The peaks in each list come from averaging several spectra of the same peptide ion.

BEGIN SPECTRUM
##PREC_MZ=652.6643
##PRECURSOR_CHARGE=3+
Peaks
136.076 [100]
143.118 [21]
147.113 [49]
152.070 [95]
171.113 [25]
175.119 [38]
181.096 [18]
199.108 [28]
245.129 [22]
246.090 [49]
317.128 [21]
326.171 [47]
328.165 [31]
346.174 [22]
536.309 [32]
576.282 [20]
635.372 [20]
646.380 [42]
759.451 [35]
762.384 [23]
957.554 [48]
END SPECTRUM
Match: MNAPFTYSSPTLSVEALK (good, 90%)
Modified residues: none; Formula: C88H138N20O28S; Monoisotopic mass: 1954.9710 Da; Share of listed intensity explained: 62%; Bonds covered: 6 of 17
Matched peaks:
- imm Y, 136.076
- y1, 147.113
- int. PT-CO, 171.113
- int. PT-H2O, 181.096
- int. PT, 199.108
- int. PF, 245.129
- b2, 246.090
- b3, 317.128
- int. PFT-H2O, 328.165
- int. PFT, 346.174
- y6, 646.380
- y7, 759.451
- y9, 957.554

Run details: The sample was prepared from Escherichia coli. Precursors were fragmented using HCD.